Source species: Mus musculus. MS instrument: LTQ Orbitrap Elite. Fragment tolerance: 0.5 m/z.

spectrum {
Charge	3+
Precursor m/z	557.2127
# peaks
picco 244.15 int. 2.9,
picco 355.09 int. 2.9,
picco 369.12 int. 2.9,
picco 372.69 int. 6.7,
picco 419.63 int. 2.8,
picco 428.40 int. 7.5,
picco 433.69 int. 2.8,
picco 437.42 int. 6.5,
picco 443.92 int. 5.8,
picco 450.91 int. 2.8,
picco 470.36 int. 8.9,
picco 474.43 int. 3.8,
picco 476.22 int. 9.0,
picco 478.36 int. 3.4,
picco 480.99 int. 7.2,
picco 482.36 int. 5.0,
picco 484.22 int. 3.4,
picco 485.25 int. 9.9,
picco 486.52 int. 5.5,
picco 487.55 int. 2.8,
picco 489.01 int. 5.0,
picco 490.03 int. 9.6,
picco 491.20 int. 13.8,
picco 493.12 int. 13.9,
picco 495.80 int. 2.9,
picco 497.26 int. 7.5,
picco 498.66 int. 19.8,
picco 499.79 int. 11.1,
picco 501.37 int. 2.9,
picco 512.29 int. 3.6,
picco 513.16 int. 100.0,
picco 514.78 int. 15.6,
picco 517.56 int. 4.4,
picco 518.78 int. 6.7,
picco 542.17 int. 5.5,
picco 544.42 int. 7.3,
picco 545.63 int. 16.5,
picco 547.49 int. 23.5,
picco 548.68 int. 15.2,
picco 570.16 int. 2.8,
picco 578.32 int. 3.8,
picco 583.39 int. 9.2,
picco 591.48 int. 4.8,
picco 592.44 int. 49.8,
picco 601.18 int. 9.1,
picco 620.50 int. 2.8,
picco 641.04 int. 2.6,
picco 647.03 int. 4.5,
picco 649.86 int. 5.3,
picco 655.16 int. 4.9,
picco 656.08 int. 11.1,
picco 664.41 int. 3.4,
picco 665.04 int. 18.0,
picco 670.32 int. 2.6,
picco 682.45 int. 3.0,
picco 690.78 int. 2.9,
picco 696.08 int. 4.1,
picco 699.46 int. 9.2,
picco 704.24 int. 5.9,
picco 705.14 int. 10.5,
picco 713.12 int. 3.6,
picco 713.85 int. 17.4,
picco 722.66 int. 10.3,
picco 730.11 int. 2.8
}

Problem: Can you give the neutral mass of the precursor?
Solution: Subtract 1.00728 from the m/z and multiply the result by 3: 1668.616 Da.

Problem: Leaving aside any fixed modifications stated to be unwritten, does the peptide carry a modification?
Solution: Yes, it has phosphorylation on T7, carbamidomethylation on C9 and phosphorylation on S11.

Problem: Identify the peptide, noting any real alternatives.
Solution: MWVRDGT[+79.9663]VC[+57.0215]GS[+79.9663]NK
Chance of being right: 99%

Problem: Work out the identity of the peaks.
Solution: y4 485.25; b8^2 513.16; b9-98^2 544.42; b11^2 705.14

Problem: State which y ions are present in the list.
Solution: y4.

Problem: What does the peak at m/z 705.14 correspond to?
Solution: For m/z 705.14, the assignment is b11^2: the first 11 residues (MWVRDGTVCGS), charge 2+.